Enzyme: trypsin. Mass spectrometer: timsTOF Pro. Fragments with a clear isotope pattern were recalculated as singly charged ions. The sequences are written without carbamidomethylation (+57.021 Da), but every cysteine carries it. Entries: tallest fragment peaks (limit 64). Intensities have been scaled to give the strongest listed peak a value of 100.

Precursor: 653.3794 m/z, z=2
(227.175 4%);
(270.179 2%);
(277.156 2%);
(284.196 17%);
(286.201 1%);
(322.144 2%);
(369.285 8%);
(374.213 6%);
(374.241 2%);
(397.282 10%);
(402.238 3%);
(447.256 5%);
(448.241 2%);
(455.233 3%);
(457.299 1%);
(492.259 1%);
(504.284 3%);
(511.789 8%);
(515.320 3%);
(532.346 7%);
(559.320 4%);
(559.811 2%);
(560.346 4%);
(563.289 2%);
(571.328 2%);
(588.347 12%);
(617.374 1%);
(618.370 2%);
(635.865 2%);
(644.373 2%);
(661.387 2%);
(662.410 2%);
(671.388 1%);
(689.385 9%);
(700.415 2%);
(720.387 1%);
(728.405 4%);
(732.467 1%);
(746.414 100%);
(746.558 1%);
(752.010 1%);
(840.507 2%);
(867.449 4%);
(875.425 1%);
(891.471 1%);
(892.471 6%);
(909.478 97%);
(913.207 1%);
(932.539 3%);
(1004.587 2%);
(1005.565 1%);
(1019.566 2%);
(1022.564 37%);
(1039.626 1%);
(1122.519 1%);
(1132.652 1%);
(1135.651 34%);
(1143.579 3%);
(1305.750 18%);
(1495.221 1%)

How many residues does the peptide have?
Its length is 11 residues.

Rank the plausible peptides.
  GILLYGTK[hydroxyisobutyryl]AQR (confidence 0.90)

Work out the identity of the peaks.
227.175 (internal IL); 277.156 (internal LY); 284.196 (b3); 369.285 (a4); 374.213 (y3); 397.282 (b4); 511.789 (y8²⁺); 532.346 (a5); 559.320 (y9-H2O²⁺); 559.811 (y9-NH3²⁺); 560.346 (b5); 571.328 (y4-NH3); 588.347 (y4); 617.374 (b6); 644.373 (prec-H2O²⁺); 671.388 (y5-H2O); 689.385 (y5); 700.415 (b7-H2O); 728.405 (y6-H2O); 746.414 (y6); 891.471 (y7-H2O); 909.478 (y7); 932.539 (b8); 1022.564 (y8); 1135.651 (y9); 1305.750 (prec)